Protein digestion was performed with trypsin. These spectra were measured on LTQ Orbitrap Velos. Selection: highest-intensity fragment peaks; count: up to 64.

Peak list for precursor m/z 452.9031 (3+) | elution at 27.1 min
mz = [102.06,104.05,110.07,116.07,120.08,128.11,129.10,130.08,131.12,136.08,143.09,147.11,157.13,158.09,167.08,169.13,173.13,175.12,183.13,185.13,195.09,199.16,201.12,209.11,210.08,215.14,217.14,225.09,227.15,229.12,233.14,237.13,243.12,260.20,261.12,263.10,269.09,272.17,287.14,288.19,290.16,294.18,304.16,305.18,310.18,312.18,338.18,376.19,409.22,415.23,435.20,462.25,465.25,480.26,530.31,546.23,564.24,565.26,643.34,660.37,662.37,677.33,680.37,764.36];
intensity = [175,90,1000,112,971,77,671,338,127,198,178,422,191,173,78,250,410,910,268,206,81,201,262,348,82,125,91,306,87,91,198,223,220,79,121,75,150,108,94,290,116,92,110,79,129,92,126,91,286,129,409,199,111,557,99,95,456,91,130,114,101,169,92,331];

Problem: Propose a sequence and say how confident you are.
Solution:
- HSLAAISLEMER (99%)

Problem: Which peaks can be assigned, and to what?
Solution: 110.07 = imm H, 175.12 = y1, 480.26 = b5, 564.24 = y4, 435.20 = y3, 764.36 = y6, 225.09 = b2, 409.22 = b4, 462.25 = b5-H2O, 102.06 = imm E, 677.33 = y5, 338.18 = b3, 304.16 = y2, 662.37 = b7-H2O, 546.23 = y4-H2O, 287.14 = y2-NH3, 680.37 = b7, 104.05 = imm M

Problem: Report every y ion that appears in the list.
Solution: y1, y2, y3, y4, y5 and y6.

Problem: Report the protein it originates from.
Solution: Rootletin (Crocc, Q8CJ40), residues 1084 to 1095.

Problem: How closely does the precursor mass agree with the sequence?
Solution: The theoretical m/z is 452.9029, which gives an error of +0.5 ppm.

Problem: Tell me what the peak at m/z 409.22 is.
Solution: m/z 409.22 is identified as b4, representing the first 4 residues (HSLA), charge 1+.